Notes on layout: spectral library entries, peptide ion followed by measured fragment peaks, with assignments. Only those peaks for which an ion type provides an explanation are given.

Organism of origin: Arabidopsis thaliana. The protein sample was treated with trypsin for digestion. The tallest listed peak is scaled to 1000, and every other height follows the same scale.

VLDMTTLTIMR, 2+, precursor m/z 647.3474
175.119(85) (y1)
185.165(419) (a2)
201.123(44) (internal LD-CO)
213.161(185) (b2)
229.119(43) (internal LD)
310.177(56) (b3-H2O)
328.187(297) (b3)
520.294(155) (y4)
532.260(38) (y9-H2O²⁺)
633.375(98) (y5)
734.424(305) (y6)
835.475(431) (y7)
966.509(284) (y8)
1063.530(49) (y9-H2O)
1081.538(1000) (y9)
1194.627(130) (y10)
Certainty: secure

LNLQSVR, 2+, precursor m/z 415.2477
158.093(42) (y1-NH3)
159.114(21) (internal SV-CO)
175.119(190) (y1)
187.107(30) (internal SV)
200.139(111) (a2)
211.108(163) (b2-NH3)
228.136(418) (b2)
242.149(30) (internal LQ)
257.161(25) (y2-NH3)
274.187(50) (y2)
341.218(113) (b3)
344.194(55) (y3-NH3)
361.220(513) (y3)
471.268(51) (y4-H2O)
472.252(115) (y4-NH3)
489.278(541) (y4)
585.339(25) (y5-NH3)
602.363(1000) (y5)
699.380(254) (y6-NH3)
716.404(746) (y6)
Certainty: secure

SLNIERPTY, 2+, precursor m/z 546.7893
171.112(22) (internal PT-CO)
173.128(662) (a2)
199.107(32) (internal PT)
200.139(146) (internal LN-CO)
201.124(215) (b2)
228.134(76) (internal LN)
265.118(20) (y2-H2O)
315.166(113) (b3)
380.181(44) (y3)
513.275(73) (internal NIER)
536.282(127) (y4)
665.324(644) (y5)
713.395(26) (b6)
778.408(377) (y6)
875.423(149) (y7-NH3)
892.450(1000) (y7)
Certainty: secure

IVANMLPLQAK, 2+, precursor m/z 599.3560
143.118(94) (internal VA-CO)
147.113(92) (y1)
171.113(101) (internal VA)
185.165(651) (a2)
186.088(98) (internal AN)
201.124(81) (y2-NH3)
213.160(365) (b2)
242.150(142) (internal LQ)
284.198(148) (b3)
317.127(145) (internal ANM)
339.203(159) (internal PLQ)
346.208(142) (y3)
556.346(860) (y5)
669.425(347) (y6)
800.476(173) (y7)
914.521(191) (y8)
985.545(1000) (y9)
Certainty: secure